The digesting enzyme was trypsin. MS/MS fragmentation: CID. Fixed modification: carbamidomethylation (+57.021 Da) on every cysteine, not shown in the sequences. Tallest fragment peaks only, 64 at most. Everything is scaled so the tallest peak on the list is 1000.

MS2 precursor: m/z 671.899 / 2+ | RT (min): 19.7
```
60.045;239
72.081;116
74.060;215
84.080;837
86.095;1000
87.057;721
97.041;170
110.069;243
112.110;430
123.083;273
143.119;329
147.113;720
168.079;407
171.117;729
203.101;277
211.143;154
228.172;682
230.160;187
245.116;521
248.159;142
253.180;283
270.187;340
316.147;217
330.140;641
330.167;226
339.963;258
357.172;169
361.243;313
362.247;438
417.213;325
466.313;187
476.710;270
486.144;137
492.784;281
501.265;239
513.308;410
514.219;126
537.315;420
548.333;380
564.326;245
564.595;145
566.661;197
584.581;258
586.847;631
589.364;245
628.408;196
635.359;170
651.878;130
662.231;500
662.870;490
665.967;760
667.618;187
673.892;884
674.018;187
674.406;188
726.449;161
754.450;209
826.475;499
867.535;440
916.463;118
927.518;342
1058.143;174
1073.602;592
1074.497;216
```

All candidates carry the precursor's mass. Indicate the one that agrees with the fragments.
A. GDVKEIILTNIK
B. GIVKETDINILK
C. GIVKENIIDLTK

The answer is C. Per candidate, the matched b and y ions number 1 for A, 4 for B and 10 for C.

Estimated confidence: confident
What each peak is: 72.081 [imm. V], 74.060 [imm. T], 84.080 [imm. K-NH3], 86.095 [imm. L/I], 87.057 [imm. N], 143.119 [a2], 147.113 [y1], 248.159 [y2], 330.167 [int DLT], 361.243 [y3], 537.315 [y9++], 548.333 [b10++], 586.847 [y10++], 589.364 [y5], 726.449 [a7], 754.450 [b7], 867.535 [b8], 927.518 [y8-H2O], 1073.602 [y9]